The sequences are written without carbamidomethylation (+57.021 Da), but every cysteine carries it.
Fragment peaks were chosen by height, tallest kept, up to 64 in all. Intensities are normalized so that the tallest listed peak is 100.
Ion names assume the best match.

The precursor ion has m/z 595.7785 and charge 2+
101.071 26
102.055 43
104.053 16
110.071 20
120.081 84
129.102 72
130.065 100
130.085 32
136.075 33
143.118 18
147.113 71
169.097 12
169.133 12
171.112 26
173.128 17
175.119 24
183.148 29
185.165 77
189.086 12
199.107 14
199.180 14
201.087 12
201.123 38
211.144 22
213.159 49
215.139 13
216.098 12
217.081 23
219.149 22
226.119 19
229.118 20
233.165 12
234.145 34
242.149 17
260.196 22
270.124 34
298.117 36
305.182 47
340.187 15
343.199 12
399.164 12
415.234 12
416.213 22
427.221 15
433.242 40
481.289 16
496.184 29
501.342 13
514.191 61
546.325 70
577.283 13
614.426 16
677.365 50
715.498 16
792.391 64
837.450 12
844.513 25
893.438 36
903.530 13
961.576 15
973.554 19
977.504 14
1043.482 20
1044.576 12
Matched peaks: 147.113: y1 +K, 234.145: y2 +S, 305.182: y3 +A, 433.242: y4 +Q, 546.325: y5 +L, 677.365: y6 +M, 792.391: y7 +D, 893.438: y8 +T, 298.117: b2 +(pyro)-QW, 399.164: b3 +T, 514.191: b4 +D, 129.102: y1-H2O, 130.085: y1-NH3, 415.234: y4-H2O, 416.213: y4-NH3, 496.184: b4-H2O, 270.124: a2, 101.071: Imm-Q, 104.053: Imm-M
Candidate peptides:
#1 (pyro)-QWTDMLQASK, probability 99%
PTMs: cyclisation to pyroglutamate on the N-terminus
Formula: C52H79N13O17S
Calculated monoisotopic mass: 1189.5438 Da
Mass error: -1.1 ppm
Matched intensity: 42%
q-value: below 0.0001
Observed mass: 1189.542 Da
Likely co-fragmented peptide: VIVEPTTAEETLQILK, charge 3, m/z 595.34; its peaks: 213.159: b2, 260.196: y2, 501.342: y4, 614.426: y5, 844.513: y7, 973.554: y8

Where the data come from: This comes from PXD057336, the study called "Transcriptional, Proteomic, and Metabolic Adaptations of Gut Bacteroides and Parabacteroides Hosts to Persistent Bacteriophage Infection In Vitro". The enzyme used for digestion was trypsin. Run on Orbitrap Exploris 480, fragmented with HCD.